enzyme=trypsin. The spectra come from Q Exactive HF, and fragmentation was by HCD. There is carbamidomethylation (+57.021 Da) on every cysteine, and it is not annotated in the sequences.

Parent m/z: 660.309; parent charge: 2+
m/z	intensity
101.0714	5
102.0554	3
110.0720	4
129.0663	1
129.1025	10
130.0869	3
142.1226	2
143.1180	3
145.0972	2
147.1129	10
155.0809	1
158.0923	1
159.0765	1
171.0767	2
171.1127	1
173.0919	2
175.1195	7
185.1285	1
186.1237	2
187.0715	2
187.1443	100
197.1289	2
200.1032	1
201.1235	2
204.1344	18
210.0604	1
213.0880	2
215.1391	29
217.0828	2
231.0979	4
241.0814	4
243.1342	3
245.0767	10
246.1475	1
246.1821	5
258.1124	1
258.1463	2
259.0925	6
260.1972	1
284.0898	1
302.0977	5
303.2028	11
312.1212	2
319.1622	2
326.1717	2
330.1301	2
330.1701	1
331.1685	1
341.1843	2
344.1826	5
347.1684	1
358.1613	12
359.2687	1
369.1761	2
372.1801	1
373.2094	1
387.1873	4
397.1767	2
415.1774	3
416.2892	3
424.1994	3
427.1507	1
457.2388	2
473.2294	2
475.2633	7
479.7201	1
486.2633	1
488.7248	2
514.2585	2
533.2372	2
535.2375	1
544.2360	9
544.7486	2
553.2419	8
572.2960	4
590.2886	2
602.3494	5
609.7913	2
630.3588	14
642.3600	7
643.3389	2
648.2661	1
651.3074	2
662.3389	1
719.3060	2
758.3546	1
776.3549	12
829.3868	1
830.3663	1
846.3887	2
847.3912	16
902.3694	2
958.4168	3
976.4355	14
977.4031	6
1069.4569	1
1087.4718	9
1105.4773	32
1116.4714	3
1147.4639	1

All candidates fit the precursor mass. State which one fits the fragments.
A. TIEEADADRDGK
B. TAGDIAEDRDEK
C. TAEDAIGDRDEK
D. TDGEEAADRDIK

Candidate A: TIEEADADRDGK. Tally of matched b and y ions: 16 for A, 3 for B, 3 for C and 4 for D.

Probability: 99%
Labelled peaks: [(187.1443, "a2"), (1105.4773, "y10"), (215.1391, "b2"), (204.1344, "y2"), (847.3912, "y8"), (976.4355, "y9"), (776.3549, "y7"), (129.1025, "y1-H2O"), (147.1129, "y1"), (544.2360, "y10-H2O^2+"), (1087.4718, "y10-H2O"), (553.2419, "y10^2+"), (475.2633, "y4"), (259.0925, "internal EE"), (344.1826, "b3"), (302.0977, "internal DAD"), (231.0979, "internal EE-CO"), (241.0814, "internal EE-H2O"), (130.0869, "y1-NH3"), (424.1994, "y8^2+"), (102.0554, "imm. E"), (243.1342, "internal IE"), (958.4168, "y9-H2O"), (590.2886, "y5"), (186.1237, "y2-H2O"), (312.1212, "internal EEA-H2O"), (197.1289, "b2-H2O"), (187.0715, "internal AD"), (488.7248, "y9^2+"), (330.1301, "internal EEA"), (326.1717, "b3-H2O"), (473.2294, "b4"), (319.1622, "y3"), (651.3074, "precursor-H2O^2+"), (331.1685, "y6^2+"), (372.1801, "internal IEE"), (159.0765, "internal AD-CO"), (829.3868, "y8-H2O"), (479.7201, "y9-H2O^2+"), (830.3663, "y8-NH3")]